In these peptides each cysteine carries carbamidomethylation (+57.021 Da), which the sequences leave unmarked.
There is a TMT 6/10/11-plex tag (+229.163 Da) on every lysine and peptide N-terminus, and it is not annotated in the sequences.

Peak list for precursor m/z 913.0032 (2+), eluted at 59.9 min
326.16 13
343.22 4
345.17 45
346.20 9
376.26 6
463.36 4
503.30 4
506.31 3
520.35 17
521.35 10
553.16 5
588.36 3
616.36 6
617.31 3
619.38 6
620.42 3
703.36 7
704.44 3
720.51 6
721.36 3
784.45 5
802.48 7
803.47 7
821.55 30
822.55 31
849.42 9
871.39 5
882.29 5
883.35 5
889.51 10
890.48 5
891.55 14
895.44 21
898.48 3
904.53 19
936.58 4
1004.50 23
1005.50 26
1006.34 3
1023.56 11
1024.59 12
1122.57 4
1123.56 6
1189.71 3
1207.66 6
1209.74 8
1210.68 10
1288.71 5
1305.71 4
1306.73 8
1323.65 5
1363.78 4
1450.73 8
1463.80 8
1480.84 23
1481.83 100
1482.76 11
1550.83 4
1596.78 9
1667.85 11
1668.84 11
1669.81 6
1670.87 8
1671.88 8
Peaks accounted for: 376.26 -> y1, 463.36 -> y2, 520.35 -> y3, 619.38 -> y4, 720.51 -> y5, 821.55 -> y6, 936.58 -> y7, 1023.56 -> y8, 1122.57 -> y9, 1209.74 -> y10, 1480.84 -> y13, 345.17 -> b1, 616.36 -> b4, 703.36 -> b5, 802.48 -> b6, 889.51 -> b7, 1004.50 -> b8, 803.47 -> y6-H2O, 1005.50 -> y8-H2O, 1463.80 -> y13-NH3, 784.45 -> b6-H2O, 871.39 -> b7-H2O, 1189.71 -> b10-NH3, 1288.71 -> b11-NH3, 588.36 -> a4, 617.31 -> b4+i, 620.42 -> y4+i, 704.44 -> b5+i, 721.36 -> y5+i, 890.48 -> b7+i, 1006.34 -> y8-H2O+i
Shortlist:
1. N[Deamidated]GTLSVSDTTVGSK, very high, 99%
PTMs: deamidation on N1
Elemental formula: C71[13C]8H135N17[15N]2O29
Precursor error: +2.0 ppm
Bonds covered: 11 of 13
Source protein: Nucleolar protein 10 (NOL10, Q9BSC4)
Protein positions: 628-641
Precursor neutral mass: 1823.992 Da
Residues the ladder does not order: G2-L4

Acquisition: In terms of species, the sample is from Homo sapiens. Sample conditions: run type: fraction series; strain: Jurkat; material: cells; health: T-cell acute lymphoblastic leukemia cell line; time: 4 hours; tmt channels: vehicle (DMSO) x3, ALV1 1 µM, ALV2 1 µM; fraction: 7. Protease: trypsin. Fragmentation by CID; spectra measured on Orbitrap Fusion Lumos. Fragment tolerance: 0.5 m/z.